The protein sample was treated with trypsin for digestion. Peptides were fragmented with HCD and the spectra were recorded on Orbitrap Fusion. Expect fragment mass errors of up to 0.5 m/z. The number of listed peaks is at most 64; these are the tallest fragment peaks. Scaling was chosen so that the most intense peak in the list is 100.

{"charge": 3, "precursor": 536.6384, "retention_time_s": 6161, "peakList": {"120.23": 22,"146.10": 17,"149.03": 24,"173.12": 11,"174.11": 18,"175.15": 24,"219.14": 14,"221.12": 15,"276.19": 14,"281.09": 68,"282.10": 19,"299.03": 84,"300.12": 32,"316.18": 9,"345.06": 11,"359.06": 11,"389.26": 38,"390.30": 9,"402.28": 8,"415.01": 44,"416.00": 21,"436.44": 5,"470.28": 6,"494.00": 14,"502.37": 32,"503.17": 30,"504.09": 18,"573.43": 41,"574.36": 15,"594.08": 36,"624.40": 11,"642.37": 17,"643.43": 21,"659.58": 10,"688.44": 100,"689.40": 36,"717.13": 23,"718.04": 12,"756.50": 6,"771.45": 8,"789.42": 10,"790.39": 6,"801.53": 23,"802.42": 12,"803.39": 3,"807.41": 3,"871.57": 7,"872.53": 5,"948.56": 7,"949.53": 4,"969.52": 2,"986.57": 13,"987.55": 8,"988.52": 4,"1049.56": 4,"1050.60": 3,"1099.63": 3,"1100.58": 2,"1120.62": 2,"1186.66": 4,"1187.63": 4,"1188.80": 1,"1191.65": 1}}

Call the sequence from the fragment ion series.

The uncharged mass of the precursor at m/z 536.6384 (3+) is 1606.893 Da.

The y ions, taken from the C-terminus, build up from water plus a proton (19.018):
y1 175.15: +156.13 = R
y2 276.19: +101.04 = T
y3 389.26: +113.07 = L/I
y4 502.37: +113.11 = L/I
y5 573.43: +71.06 = A
y6 688.44: +115.01 = D
y7 801.53: +113.09 = L/I
y8 948.56: +147.03 = F
y9 1049.56: +101.00 = T
y10 1120.62: +71.06 = A
y11 1191.65: +71.03 = A
Gap between the last y ion and the whole peptide (MH+): 416.25 = a gap of unknown composition

The b ladder begins at 1.007 (a proton) and is read from the N-terminus:
b? 316.18: +315.17 = maybe E + W; order not shown
b? 807.41: +491.23 = a gap of unknown composition

Between the cleavages of b 316.18 and y 1191.65, by the precursor mass: 101.08 = T

The steps fix [315.17 Da]TAATFLDALLTR, where a mass stands for residues that they leave open. L stands for leucine or isoleucine, which have the same mass.

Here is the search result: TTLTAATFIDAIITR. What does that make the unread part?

- TTL: calculated 315.179, observed 315.17
Total: 1606.893 Da calculated, 1606.893 Da from the precursor.

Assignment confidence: confident, 99%
Peak annotations:
imm. F: 120.23
y(1): 175.15
y(2): 276.19
b(3): 316.18
y(3): 389.26
y(3) M+1: 390.30
b(5)-H2O: 470.28
y(4): 502.37
y(5): 573.43
y(5) M+1: 574.36
b(7)-H2O: 642.37
y(6): 688.44
y(6) M+1: 689.40
b(8)-H2O: 789.42
b(8)-H2O M+1: 790.39
y(7): 801.53
y(7) M+1: 802.42
b(8): 807.41
y(8): 948.56
y(8) M+1: 949.53
y(9): 1049.56
y(9) M+1: 1050.60
y(10): 1120.62
y(11): 1191.65